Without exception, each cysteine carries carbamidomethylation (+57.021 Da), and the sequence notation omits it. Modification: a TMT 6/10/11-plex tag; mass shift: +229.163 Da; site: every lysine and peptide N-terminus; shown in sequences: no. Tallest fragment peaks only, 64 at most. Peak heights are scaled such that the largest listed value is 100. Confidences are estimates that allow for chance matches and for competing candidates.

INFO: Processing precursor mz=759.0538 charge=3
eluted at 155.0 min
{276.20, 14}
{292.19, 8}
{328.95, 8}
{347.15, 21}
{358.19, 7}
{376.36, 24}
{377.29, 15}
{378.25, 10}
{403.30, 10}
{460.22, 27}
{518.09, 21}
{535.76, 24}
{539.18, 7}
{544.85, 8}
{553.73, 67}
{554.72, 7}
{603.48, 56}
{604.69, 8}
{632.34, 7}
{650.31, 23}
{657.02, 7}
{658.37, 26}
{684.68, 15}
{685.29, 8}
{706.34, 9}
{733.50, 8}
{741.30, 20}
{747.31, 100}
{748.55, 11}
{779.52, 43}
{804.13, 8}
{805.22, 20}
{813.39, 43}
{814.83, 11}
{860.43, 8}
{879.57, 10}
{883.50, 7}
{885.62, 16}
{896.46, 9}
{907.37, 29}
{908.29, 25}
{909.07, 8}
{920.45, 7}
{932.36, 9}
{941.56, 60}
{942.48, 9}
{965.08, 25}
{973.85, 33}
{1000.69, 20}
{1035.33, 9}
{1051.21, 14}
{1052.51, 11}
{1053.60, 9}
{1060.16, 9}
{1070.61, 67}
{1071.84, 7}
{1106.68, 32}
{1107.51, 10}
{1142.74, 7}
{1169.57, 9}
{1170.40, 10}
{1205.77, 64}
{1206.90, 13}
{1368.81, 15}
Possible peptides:
1) SDLLFDDAVYQEW[Trp->Kynurenin]LATR: probable, 90%
Mods: oxidation to kynurenine on W13
Calculated mass: 2274.1371 Da
Error: +1.1 ppm
Share of listed intensity explained: 55%
Bonds covered: 12 of 16
Species: Paratrimastix pyriformis
Stretches of unproven order: S1-L4, F5-D6
Annotated peaks: {"276.20": "y(2)", "347.15": "y(3)", "460.22": "y(4)", "535.76": "y(8)++", "544.85": "b(8)-H2O++", "553.73": "b(8)++", "603.48": "b(9)++", "632.34": "y(5)-H2O", "650.31": "y(5)", "658.37": "b(4)", "684.68": "b(10)++", "779.52": "y(6)", "813.39": "b(12)++", "907.37": "y(7)", "920.45": "b(6)", "965.08": "b(14)++", "1000.69": "b(15)++", "1035.33": "b(7)", "1051.21": "b(16)++", "1070.61": "y(8)", "1106.68": "b(8)", "1107.51": "b(8) 13C", "1169.57": "y(9)", "1205.77": "b(9)", "1206.90": "b(9) 13C", "1368.81": "b(10)"}

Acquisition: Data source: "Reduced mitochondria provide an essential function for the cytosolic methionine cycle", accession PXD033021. Species: Paratrimastix pyriformis. The sample: material: cells; tmt channels: differential centrifugation subcellular fractions (LOPIT). Proteins were subjected to digestion with trypsin. Recorded with CID fragmentation (instrument: Orbitrap Fusion). MS2 resolution: low (0.5 m/z tolerance).